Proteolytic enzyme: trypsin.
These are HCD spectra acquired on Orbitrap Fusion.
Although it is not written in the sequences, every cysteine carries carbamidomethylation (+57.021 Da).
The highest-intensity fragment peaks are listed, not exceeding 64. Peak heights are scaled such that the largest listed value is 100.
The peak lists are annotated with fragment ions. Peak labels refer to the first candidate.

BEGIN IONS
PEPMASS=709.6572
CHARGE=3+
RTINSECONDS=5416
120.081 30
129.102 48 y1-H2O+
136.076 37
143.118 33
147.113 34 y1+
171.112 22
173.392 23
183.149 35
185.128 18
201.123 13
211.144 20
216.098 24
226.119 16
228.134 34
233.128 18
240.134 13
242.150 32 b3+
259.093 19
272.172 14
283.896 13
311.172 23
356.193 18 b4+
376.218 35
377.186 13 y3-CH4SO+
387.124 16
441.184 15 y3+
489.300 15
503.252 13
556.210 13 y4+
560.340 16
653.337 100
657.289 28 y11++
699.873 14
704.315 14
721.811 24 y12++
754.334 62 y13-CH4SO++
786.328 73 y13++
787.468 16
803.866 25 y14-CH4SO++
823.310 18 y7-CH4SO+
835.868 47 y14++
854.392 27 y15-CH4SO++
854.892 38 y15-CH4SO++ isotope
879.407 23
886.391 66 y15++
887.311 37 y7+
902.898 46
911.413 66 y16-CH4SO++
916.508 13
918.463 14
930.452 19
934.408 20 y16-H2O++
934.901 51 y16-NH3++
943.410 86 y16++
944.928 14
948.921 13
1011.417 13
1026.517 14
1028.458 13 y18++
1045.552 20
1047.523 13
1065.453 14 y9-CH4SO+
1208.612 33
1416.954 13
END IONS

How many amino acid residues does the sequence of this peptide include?
19 residues.

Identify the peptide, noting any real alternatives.
AGINTVEELANKSEDDM(ox)M(ox)K, probability 99%
Likely interfering peptide: LPYEENIAITQK [z=2] - b2+ 211.144, y3+ 376.218, y4+ 489.300, b4+ 503.252, y5+ 560.340, y7+ 787.468, y8+ 916.508, b8+ 930.452, y9+ 1045.552, y10+ 1208.612